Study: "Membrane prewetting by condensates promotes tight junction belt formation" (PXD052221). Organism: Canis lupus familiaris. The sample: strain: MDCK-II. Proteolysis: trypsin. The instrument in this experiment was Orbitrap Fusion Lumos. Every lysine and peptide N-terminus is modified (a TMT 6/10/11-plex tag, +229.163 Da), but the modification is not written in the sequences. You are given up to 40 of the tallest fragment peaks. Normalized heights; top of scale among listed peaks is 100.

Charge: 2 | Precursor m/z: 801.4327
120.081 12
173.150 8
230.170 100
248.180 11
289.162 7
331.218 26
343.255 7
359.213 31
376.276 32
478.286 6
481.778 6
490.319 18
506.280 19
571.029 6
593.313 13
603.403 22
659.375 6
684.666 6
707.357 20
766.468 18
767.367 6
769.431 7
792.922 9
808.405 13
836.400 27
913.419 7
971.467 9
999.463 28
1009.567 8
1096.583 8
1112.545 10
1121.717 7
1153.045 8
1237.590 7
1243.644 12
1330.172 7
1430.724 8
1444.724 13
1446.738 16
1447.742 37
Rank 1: EFSNEYLNK
Match confidence: very strong
Elemental formula: C67[13C]8H114N14[15N]2O22; Theoretical neutral mass: 1600.8503 Da; Mass error: +0.4 ppm; Intensity explained: 70%; Cleavages seen: 8 of 8; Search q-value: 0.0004; From protein: Calmodulin regulated spectrin associated protein 1 (CAMSAP1, A0A8C0LXL2); Protein positions: 302-310
Annotation:
immonium F: 120.081
intact tag: 230.170
a(1): 331.218
b(1): 359.213
y(1): 376.276
a(2): 478.286
y(2): 490.319
b(2): 506.280
b(3): 593.313
y(3): 603.403
b(4): 707.357
y(4): 766.468
prec-NH3 2+: 792.922
a(5): 808.405
b(5): 836.400
a(6): 971.467
b(6): 999.463
y(7): 1096.583
b(7): 1112.545
y(8): 1243.644